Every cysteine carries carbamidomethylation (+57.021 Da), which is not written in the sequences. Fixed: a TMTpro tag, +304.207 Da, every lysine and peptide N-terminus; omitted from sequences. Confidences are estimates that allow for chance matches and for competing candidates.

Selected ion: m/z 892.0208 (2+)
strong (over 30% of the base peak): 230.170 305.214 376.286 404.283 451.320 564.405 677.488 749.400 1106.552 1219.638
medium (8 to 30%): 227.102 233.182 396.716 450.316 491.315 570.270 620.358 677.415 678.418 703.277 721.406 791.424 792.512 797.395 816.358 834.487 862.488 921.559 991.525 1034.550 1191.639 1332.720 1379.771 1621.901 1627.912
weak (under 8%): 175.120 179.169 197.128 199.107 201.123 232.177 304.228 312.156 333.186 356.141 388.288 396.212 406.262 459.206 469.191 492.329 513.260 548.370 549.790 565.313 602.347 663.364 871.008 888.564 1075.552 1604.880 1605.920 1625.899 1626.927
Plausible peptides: {"VSEEIEDIIK": "99%"}
PTMs: only the fixed ones | Monoisotopic mass: 1782.0272 Da | Precursor error: -0.1 ppm | Matched intensity: 67% | Bond coverage: 9 of 9 | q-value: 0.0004 | Protein match: Gamma-glutamylcyclotransferase (GGCT, O75223) | Protein's organism: Homo sapiens
Assigned peaks: 1106.55 b7, 404.28 b1, 451.32 y1, 749.40 b4, 564.41 y2, 677.49 y3, 1219.64 b8, 305.21 tag ion, 376.29 a1, 921.56 y5, 862.49 b5, 491.32 b2, 792.51 y4, 620.36 b3, 1379.77 y9, 991.53 b6, 1332.72 b9, 834.49 a5, 1191.64 a8, 721.41 a4, 459.21 internal SEEI, 602.35 b3-H2O

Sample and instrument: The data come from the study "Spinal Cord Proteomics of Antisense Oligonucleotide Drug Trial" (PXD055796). Sampled organism(s): Homo sapiens. Sample details: run type: fraction series; material: spinal cord tissue; extract: high-pH reversed-phase peptide fraction; fraction: 57. The peptides come from proteins digested with trypsin. How were the spectra acquired? On Orbitrap Astral, using HCD.